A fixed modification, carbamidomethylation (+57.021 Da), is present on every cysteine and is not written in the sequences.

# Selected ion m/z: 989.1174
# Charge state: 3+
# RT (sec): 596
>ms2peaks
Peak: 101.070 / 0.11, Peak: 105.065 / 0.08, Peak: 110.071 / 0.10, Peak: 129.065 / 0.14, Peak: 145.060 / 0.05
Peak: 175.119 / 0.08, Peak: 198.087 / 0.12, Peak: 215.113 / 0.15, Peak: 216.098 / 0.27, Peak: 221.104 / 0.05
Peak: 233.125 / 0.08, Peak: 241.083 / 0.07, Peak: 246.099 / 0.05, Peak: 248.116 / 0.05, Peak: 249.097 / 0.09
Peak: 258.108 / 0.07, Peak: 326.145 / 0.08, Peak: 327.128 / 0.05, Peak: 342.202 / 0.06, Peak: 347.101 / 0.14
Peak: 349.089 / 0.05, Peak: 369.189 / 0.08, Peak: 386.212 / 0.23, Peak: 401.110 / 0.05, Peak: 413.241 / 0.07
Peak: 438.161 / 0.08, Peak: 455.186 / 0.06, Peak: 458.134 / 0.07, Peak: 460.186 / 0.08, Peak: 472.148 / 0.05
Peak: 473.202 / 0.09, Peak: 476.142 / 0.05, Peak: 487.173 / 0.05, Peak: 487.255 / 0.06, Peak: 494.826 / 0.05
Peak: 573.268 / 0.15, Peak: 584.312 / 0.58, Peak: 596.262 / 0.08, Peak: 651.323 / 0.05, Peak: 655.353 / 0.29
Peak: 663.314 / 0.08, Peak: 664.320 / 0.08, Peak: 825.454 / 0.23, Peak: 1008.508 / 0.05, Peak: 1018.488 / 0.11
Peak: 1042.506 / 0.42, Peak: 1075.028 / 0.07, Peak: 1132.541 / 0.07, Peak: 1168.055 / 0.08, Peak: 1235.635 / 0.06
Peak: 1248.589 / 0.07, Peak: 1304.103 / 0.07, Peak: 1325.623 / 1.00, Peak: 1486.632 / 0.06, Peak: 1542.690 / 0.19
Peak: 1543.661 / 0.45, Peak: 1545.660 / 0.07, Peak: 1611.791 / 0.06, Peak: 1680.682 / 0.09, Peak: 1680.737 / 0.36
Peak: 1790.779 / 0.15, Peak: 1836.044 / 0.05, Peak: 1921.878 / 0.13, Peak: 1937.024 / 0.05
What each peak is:
y1+	175.119
y3+	386.212
y4+	487.255
y5+	584.312
y6+	655.353
y8+	825.454
y10+	1042.506
y13+	1325.623
y13++	663.314
y15+	1542.690
b2+	129.065
b3+	216.098
b5+	473.202
y3-NH3+	369.189
y17-NH3+	1790.779
b3-H2O+	198.087
b4-H2O+	326.145
b4-NH3+	327.128
b5-H2O+	455.186
a2+	101.070
internal GS	145.060
internal QE	258.108
internal DIL	342.202
internal CAD	347.101
internal ADIL	413.241
internal CADI	460.186
internal ECAD	476.142
immonium H	110.071
Best match: AGSQECADILIQHGCPGEGCGLAPTPNR
Probability: 90%
Other contenders: none close
Modified residues: only the fixed ones | Elemental formula: C120H193N39O43S3 | Matched intensity: 60% | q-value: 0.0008 | Precursor neutral mass: 2964.330 Da | Residues the ladder does not order: A1-G2, Q4-E5, C6-H13, G14-C15, P16-E18, G19-C20, G21-L22, P26-N27

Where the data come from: The proteins had been digested by trypsin. Measured on Orbitrap Fusion Lumos.